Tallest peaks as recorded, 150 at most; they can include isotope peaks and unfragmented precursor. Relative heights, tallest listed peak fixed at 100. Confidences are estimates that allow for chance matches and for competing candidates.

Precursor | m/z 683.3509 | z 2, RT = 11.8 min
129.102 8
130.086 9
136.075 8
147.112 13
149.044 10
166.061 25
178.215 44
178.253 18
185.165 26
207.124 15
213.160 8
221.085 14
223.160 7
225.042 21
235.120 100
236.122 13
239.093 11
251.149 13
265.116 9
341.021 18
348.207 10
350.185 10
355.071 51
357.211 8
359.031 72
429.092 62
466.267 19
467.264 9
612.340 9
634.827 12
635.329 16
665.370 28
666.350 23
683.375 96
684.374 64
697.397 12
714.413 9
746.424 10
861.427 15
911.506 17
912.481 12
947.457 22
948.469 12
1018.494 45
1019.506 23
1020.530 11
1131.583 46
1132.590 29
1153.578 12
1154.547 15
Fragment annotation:
147.112: y_1 +K
466.267: y_4 +YGV
947.457: y_9
1018.494: y_10 +A
1131.583: y_11 +L
634.827: y_12^2+ +H
235.120: b_2 +PH
348.207: b_3 +L
129.102: y_1-H2O
130.086: y_1-NH3
207.124: a_2
136.075: imm. Y
236.122: b_2 13C
635.329: y_12^2+ 13C
948.469: y_9 13C
1019.506: y_10 13C
1132.590: y_11 13C
ID: PHLATAGHDYGVK
Conf.: 99%
Also possible: nothing close
Mods: none
Molecular formula: C61H92N18O18
Precursor mass error: +2.6 ppm
Explained intensity: 34%
Bonds covered: 6 of 12
Protein match: Uncharacterized protein (I4F81_006901, A0ACC3C2M6)
Measured neutral mass: 1364.687 Da
Order taken from the database: T5-D9, Y10-V12

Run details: The sample was prepared from Pyropia haitanensis. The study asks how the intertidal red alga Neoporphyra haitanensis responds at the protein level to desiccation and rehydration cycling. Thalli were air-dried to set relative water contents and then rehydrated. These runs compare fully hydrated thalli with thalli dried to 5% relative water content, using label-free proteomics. Sample details: material: thalli; treatment: desiccation to 5% relative water content. The peptides come from proteins digested with trypsin. Recorded with HCD fragmentation (instrument: Orbitrap Fusion Lumos).